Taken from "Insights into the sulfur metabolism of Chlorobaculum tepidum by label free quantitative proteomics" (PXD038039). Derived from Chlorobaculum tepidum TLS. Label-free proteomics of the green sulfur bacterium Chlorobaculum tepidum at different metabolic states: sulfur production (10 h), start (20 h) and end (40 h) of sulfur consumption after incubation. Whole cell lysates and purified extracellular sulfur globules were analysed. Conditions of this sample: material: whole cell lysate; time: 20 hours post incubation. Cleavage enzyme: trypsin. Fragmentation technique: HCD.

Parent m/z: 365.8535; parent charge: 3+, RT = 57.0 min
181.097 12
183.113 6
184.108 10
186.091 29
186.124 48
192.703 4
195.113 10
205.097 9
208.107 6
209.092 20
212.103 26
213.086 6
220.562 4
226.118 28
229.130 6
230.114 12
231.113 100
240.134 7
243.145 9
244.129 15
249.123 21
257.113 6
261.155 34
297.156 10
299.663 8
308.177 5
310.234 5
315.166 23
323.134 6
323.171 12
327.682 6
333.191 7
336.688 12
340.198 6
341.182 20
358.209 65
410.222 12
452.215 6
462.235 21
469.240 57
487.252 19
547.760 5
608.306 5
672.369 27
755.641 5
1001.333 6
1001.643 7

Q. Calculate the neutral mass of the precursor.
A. In daltons, 1094.539, from (m/z − 1.00728) × 3.

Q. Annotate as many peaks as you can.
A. 261.155: y2 +NK, 358.209: y3 +P, 487.252: y4 +E, 244.129: y4^2, 308.177: y5^2 +K, 672.369: y6 +G, 336.688: y6^2, 410.222: y7^2 +F, 243.145: y2-18, 340.198: y3-18, 341.182: y3-17, 469.240: y4-18, 299.663: y5-17^2, 327.682: y6-18^2, 249.123: a2, 297.156: internal-GKE-18, 315.166: internal-GKE, 333.191: internal-FGK, 462.235: internal-FGKE

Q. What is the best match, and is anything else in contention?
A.
* EFFGKEPNK, probability 99%

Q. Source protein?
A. Chaperone protein DnaK (dnaK, Q8KEP3), residues 348 to 356.

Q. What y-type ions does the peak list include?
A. y2, y3, y4, y5, y6 and y7.